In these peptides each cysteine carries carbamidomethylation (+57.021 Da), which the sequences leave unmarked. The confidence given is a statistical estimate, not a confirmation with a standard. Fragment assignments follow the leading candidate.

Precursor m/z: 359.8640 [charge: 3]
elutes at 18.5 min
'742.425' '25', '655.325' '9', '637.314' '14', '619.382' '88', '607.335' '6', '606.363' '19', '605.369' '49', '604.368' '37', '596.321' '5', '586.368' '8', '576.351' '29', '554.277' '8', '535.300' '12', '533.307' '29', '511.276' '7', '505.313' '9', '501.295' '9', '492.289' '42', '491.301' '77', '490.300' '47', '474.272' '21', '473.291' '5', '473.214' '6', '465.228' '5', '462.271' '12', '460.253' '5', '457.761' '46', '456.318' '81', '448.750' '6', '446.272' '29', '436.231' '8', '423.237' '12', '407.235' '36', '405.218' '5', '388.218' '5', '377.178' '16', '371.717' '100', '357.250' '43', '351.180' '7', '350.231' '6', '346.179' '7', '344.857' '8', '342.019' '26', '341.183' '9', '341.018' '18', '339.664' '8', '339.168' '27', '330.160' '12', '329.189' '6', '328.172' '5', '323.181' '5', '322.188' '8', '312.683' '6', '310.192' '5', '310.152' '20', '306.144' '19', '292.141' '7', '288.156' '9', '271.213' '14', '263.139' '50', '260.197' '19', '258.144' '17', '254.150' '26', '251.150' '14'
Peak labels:
m/z 371.717: y6++
m/z 605.369: y5
m/z 457.761: y8++
m/z 492.289: y4
m/z 407.235: y7++
m/z 742.425: y6
m/z 474.272: y4-H2O
m/z 310.152: internal-TAH
m/z 260.197: y2
m/z 423.237: internal-TAHL
m/z 322.188: internal-AHL
m/z 292.141: internal-TAH-H2O
m/z 346.179: internal-LMT
m/z 473.214: b4
m/z 448.750: y8-H2O++
Proposed peptide: YTAHLMTLK
Probability correct: 0.99
Chemical formula: C49H80N12O13S
Calculated mass: 1076.5689 Da
Matched intensity: 30%
Backbone bonds with an ion: 6 of 8
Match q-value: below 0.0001
Protein's organism: Myxococcus xanthus
Observed mass: 1076.570 Da

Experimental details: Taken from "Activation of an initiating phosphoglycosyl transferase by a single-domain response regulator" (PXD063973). Taxon: Myxococcus xanthus DK 1622. Conditions of this sample: strain: DK1622 background; material: cells. Protease used: trypsin. Acquisition details: instrument Orbitrap Exploris 480, fragmentation HCD.